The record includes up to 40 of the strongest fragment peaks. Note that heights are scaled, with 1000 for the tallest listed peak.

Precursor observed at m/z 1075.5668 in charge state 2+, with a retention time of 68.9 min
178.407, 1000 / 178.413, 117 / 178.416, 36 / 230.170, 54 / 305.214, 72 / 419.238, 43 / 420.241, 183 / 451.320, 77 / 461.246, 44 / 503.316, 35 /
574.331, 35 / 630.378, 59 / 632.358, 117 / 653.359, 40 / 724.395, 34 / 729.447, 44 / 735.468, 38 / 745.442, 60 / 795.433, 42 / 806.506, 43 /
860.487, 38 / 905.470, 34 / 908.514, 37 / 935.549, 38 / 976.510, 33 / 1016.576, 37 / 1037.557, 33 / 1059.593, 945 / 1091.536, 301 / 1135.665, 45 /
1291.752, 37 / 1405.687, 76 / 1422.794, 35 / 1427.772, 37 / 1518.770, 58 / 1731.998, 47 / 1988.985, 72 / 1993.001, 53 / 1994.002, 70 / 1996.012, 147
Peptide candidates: {"[+304.2071]-PTEIC[+57.0215]ADPQFIIGGATR": "99%"}
Modified residues: a TMTpro tag on the N-terminus and carbamidomethylation on C5
Chemical formula: C88[13C]7H153N23[15N]2O29S
Calculated monoisotopic mass: 2149.1162 Da
Precursor mass error: +1.3 ppm
Backbone bonds with an ion: 8 of 16
From protein: Calpain-2 catalytic subunit (CAPN2, P17655)
Location: 78-94
Taxon: Homo sapiens
Precursor neutral mass: 2149.119 Da
Residues the ladder does not order: P1-T2, P8-I11, G13-R17
Assigned peaks:
178.407, 1000 (?) / 178.413, 117 (?) / 178.416, 36 (?) / 230.170, 54 (?) / 305.214, 72 (intact tag) / 419.238, 43 (?) / 420.241, 183 (?) / 451.320, 77 (?) / 461.246, 44 (y5+) / 503.316, 35 (b2+) /
574.331, 35 (y6+) / 630.378, 59 (?) / 632.358, 117 (b3+) / 653.359, 40 (?) / 724.395, 34 (?) / 729.447, 44 (?) / 735.468, 38 (?) / 745.442, 60 (b4+) / 795.433, 42 (?) / 806.506, 43 (?) /
860.487, 38 (?) / 905.470, 34 (b5+) / 908.514, 37 (?) / 935.549, 38 (?) / 976.510, 33 (b6+) / 1016.576, 37 (?) / 1037.557, 33 (?) / 1059.593, 945 (y10+) / 1091.536, 301 (b7+) / 1135.665, 45 (?) /
1291.752, 37 (?) / 1405.687, 76 (y13+) / 1422.794, 35 (?) / 1427.772, 37 (?) / 1518.770, 58 (y14+) / 1731.998, 47 (?) / 1988.985, 72 (?) / 1993.001, 53 (?) / 1994.002, 70 (?) / 1996.012, 147 (?)

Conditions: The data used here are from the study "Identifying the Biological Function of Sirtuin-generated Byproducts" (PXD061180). The sample was obtained from Homo sapiens. Conditions of this sample: strain: HCT116; material: cell lysate; extract: soluble fraction after 48-58 °C heat gradient; multiplexed treatments: water control, O-acetyl-ADP-ribose, ADP-ribose, nicotinamide, NAD, AMP (1 mM each). The digesting enzyme was trypsin. Acquisition details: instrument Orbitrap Fusion Lumos, fragmentation HCD.